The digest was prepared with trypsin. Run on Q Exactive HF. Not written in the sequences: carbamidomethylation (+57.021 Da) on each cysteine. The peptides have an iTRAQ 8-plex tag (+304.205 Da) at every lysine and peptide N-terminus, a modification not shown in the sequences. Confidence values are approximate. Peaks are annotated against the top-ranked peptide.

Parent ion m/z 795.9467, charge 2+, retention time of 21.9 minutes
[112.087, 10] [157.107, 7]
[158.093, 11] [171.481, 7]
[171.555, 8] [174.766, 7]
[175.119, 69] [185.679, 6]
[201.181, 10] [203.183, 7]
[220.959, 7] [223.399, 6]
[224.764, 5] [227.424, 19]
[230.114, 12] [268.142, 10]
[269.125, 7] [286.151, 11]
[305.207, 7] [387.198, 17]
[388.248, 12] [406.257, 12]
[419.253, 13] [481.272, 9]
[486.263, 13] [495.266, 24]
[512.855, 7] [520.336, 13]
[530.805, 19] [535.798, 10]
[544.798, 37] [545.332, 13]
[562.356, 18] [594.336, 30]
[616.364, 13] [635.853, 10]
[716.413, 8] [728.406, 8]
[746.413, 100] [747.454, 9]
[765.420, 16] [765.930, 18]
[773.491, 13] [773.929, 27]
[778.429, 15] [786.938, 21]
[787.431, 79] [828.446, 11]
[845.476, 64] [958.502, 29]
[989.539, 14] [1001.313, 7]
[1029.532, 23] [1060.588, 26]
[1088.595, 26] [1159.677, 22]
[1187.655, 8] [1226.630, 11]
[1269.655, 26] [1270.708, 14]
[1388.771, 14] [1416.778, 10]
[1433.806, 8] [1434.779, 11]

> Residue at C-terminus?
R, that is, arginine.

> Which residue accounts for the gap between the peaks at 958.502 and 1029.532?
The residue mass of alanine (A) is 71.037, which matches the gap of 71.030.

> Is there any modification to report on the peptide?
No, none to report.

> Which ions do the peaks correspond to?
175.119 = y1; 746.413 = y7; 958.502 = y9; 1029.532 = y10; 406.257 = b1; 562.356 = b2; 845.476 = b5; 989.539 = b7; 495.266 = b7²⁺; 1088.595 = b8; 544.798 = b8²⁺; 1187.655 = b9; 594.336 = b9²⁺; 1416.778 = b11; 157.107 = y1-H2O; 158.093 = y1-NH3; 286.151 = y2-NH3; 387.198 = y3-NH3; 486.263 = y4-NH3; 728.406 = y7-H2O; 545.332 = b2-NH3; 616.364 = b3-NH3; 828.446 = b5-NH3; 535.798 = b8-H2O²⁺; 1270.708 = b10-H2O; 635.853 = b10-H2O²⁺; 1159.677 = a9; 1388.771 = a11; 786.938 = prec-H2O²⁺; 787.431 = prec-NH3²⁺; 230.114 = int. TQ; 112.087 = R-NH3 immonium

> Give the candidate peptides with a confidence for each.
TRAPDGSVVTQR - 0.99

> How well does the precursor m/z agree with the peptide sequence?
The computed m/z is 795.9469; the error is therefore -0.2 ppm.

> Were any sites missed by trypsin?
Yes, 1: after R2.